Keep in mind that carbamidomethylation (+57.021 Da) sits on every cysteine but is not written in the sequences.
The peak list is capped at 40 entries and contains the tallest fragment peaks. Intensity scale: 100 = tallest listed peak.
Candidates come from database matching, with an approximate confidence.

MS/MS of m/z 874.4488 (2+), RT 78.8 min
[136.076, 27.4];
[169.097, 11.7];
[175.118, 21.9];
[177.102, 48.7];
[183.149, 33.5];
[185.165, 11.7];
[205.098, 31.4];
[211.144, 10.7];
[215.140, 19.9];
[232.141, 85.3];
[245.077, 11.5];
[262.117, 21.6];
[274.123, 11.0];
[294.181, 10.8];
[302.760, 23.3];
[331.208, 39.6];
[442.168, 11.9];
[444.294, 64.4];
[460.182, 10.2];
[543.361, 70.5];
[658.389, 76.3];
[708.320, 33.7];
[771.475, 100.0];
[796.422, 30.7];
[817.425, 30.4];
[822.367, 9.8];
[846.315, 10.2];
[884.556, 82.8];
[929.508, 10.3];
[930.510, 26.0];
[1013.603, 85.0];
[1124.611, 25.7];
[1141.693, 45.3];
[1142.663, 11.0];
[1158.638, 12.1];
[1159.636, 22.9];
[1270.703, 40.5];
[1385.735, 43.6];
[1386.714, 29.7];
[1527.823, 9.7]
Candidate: GFGTDEQEIIDVLVGR
Certainty: confident, 99%
PTMs: none; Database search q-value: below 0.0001; Order not fixed by the main ion series: G1-F2, E6-Q7
What each peak is: y1 = 175.12, y2 = 232.14, y3 = 331.21, y4 = 444.29, y5 = 543.36, y6 = 658.39, y7 = 771.48, y8 = 884.56, y9 = 1013.60, y11 = 1270.70, y12 = 1385.74, b2 = 205.10, b3 = 262.12, b5-H2O = 460.18, a2 = 177.10, int. DE = 245.08

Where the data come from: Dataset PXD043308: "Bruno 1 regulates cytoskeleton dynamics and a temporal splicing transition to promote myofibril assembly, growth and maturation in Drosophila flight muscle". Derived from Drosophila melanogaster. Recorded for this sample: material: flight muscle. Digestion protease: trypsin. Instrument: Q Exactive HF; fragmentation: HCD.